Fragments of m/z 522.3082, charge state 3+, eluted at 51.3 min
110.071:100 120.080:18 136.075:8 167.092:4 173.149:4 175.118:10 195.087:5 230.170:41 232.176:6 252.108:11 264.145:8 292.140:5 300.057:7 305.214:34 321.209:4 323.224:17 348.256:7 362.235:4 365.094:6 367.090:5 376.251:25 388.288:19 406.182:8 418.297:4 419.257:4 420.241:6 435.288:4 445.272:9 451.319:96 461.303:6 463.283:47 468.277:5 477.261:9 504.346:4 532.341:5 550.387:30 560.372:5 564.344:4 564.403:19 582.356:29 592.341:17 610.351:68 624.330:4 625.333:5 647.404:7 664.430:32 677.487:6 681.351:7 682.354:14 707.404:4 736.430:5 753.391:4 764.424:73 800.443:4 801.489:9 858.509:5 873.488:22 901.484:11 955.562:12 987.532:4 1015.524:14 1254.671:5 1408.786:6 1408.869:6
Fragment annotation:
mz,ion
110.071,imm(H)
120.080,imm(F)
167.092,int. GH-28
195.087,int. GH
252.108,int. HN
292.140,int. PGH
305.214,tag ion
348.256,a1
376.251,b1
406.182,int. PGHN
435.288,a2
445.272,b2-18
451.319,y1
463.283,b2
550.387,y2
582.356,a3
592.341,b3-18
610.351,b3
647.404,y3-17
664.430,y3
707.404,b4
736.430,a5
764.424,b5
801.489,y4
858.509,y5
873.488,a6
901.484,b6
955.562,y6
987.532,a7
1015.524,b7
Best hit: [TMTpro]-ASFPGHNVK[TMTpro]
Certainty: 0.99
Mods: a TMTpro tag on the N-terminus and a TMTpro tag on K9
Elemental formula: C59[13C]14H115N15[15N]4O18
Monoisotopic mass: 1563.9019 Da
Precursor error: +0.6 ppm
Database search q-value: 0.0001
Source protein: RNA helicase aquarius (Aqr, Q8CFQ3)
Residues: 726-734
Protein's organism: Mus musculus
Measured neutral mass: 1563.903 Da
Order not fixed by the main ion series: none

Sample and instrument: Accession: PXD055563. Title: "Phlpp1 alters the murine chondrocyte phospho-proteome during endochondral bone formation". This sample is of Mus musculus origin. Sample conditions: material: chondrocytes; extract: total protein (unenriched); fraction: 12. Proteins were cut into peptides with trypsin. Data were collected on Orbitrap Fusion Lumos.